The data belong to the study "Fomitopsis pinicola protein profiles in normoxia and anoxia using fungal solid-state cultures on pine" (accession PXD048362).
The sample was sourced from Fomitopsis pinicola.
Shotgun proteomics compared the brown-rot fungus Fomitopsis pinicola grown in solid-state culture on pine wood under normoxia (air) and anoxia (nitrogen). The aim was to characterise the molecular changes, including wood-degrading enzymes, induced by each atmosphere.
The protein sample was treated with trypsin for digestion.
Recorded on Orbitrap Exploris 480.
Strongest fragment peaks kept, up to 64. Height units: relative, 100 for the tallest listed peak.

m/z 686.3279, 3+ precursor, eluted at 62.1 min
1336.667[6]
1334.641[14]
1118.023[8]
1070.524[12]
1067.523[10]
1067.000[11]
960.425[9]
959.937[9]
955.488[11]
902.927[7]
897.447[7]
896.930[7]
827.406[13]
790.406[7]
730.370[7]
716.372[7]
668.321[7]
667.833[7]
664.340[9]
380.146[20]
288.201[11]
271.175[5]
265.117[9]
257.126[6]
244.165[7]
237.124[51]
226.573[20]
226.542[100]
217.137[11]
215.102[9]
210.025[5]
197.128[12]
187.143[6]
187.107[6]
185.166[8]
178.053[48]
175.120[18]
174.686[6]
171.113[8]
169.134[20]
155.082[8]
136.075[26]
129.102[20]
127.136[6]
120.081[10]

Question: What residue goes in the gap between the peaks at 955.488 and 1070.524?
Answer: Subtraction gives 115.036, which matches the residue mass of aspartate (D) (115.027).

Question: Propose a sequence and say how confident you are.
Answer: TYDVMITYDKYYQTPR 99%

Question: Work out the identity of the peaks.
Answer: {"a2": 237.12, "Y immonium": 136.08, "b3": 380.15, "y1": 175.12, "y10": 1334.64, "y6": 827.41, "y8": 1070.52, "y7": 955.49, "b2": 265.12, "y5": 664.34, "y14^2+": 896.93, "y10^2+": 667.83}

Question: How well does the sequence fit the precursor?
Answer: Theory gives m/z 686.3277; the error is then +0.3 ppm.

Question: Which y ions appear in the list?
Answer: y1, y5, y6, y7, y8, y10 and y14.

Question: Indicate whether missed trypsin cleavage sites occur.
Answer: 1, located after K10.

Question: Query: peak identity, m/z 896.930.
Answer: It is y14^2+ at m/z 896.930: the last 14 residues (DVMITYDKYYQTPR), charge 2+.